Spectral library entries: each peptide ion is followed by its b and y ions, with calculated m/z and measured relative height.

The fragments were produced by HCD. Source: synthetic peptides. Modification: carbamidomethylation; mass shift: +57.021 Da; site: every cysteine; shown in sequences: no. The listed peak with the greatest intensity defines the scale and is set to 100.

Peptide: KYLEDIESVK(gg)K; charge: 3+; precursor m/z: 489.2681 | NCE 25
147.113	5	y1
244.663	2	y3++
267.650	1	b4++
288.179	8	y4++
292.166	2	b2
325.163	1	b5++
352.701	4	y5++
381.705	2	b6++
389.251	19	y2
405.250	6	b3
409.243	4	y6++
446.227	2	b7++
488.319	17	y3
489.743	5	b8++
534.292	7	b4
575.351	80	y4
587.819	2	y9++
649.319	100	b5
669.351	2	y10++
704.394	49	y5
762.403	53	b6
891.446	14	b7
978.478	4	b8
1061.547	1	y8
1077.546	2	b9

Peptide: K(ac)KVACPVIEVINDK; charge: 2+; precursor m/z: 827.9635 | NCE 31
147.113	15	y1
262.140	16	y2
299.208	100	b2
376.183	56	y3
398.276	84	b3
413.236	10	b7++
469.313	28	b4
469.778	11	b8++
489.267	52	y4
534.299	15	b9++
588.335	35	y5
629.344	37	b5
717.378	29	y6
742.911	13	y13++
825.465	13	b7
830.462	25	y7
938.549	24	b8
1026.583	95	y9
1067.592	11	b9
1166.660	27	b10
1186.614	60	y10
1257.651	96	y11
1279.744	12	b11
1356.719	63	y12

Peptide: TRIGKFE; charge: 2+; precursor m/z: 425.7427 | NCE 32
148.060	37	y1
258.156	17	b2
278.682	3	b5++
295.129	31	y2
352.216	44	b6++
371.240	3	b3
423.224	3	y3
428.262	23	b4
556.357	100	b5
703.425	9	b6

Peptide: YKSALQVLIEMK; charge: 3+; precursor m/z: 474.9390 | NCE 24
147.113	7	y1
260.644	4	y4++
278.153	24	y2
282.163	3	b5++
292.166	5	b2
317.186	15	y5++
346.192	33	b6++
366.720	6	y6++
395.727	12	b7++
407.196	20	y3
450.235	10	b4
452.269	3	b8++
520.280	83	y4
563.319	23	b5
630.373	4	y11++
633.364	100	y5
691.377	44	b6
732.432	68	y6
790.446	32	b7
860.491	7	y7
903.530	4	b8

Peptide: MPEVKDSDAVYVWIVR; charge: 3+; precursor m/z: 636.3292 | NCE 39
175.119	45	y1
229.101	6	b2
274.187	17	y2
358.143	20	b3
387.271	30	y3
457.212	10	b4
487.218	2	b9++
573.351	100	y4
585.307	3	b5
672.419	60	y5
700.333	3	b6
787.365	4	b7
835.482	63	y6
902.392	4	b8
934.551	12	y7
973.430	12	b9
1005.588	7	y8
1072.498	7	b10
1207.647	4	y10
1235.561	3	b11
1322.674	7	y11

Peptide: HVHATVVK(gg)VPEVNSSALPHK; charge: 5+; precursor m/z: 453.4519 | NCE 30
147.113	16	y1
187.600	4	b3++
191.116	9	y3++
223.119	6	b4++
237.135	10	b2
247.658	3	y4++
273.643	21	b5++
284.172	20	y2
323.177	19	b6++
329.523	7	b8+++
362.545	5	b9+++
370.208	5	y7++
372.711	18	b7++
374.194	7	b3
381.224	100	y3
393.544	6	y11+++
427.230	3	y8++
437.910	3	b11+++
445.231	11	b4
470.933	3	b12+++
476.764	3	y9++
493.780	13	b8++
494.309	15	y4
541.285	4	y10++
543.314	6	b9++
546.278	19	b5
565.346	21	y5
589.812	41	y11++
628.343	5	b17+++
645.347	28	b6
652.378	12	y6
656.362	6	b11++
706.380	4	b19+++
739.410	14	y7
744.415	21	b7
853.453	15	y8
952.521	17	y9
1081.564	7	y10
1178.616	3	y11

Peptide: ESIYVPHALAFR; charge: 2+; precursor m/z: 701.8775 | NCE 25
175.119	2	y1
217.082	4	b2
322.187	1	y2
330.166	15	b3
357.706	2	y6++
393.224	2	y3
406.232	14	y7++
455.767	4	y8++
493.229	18	b4
506.309	2	y4
537.298	6	y9++
577.346	3	y5
592.298	7	b5
593.840	5	y10++
637.356	3	y11++
714.405	3	y6
811.457	100	y7
910.526	11	y8
1073.589	10	y9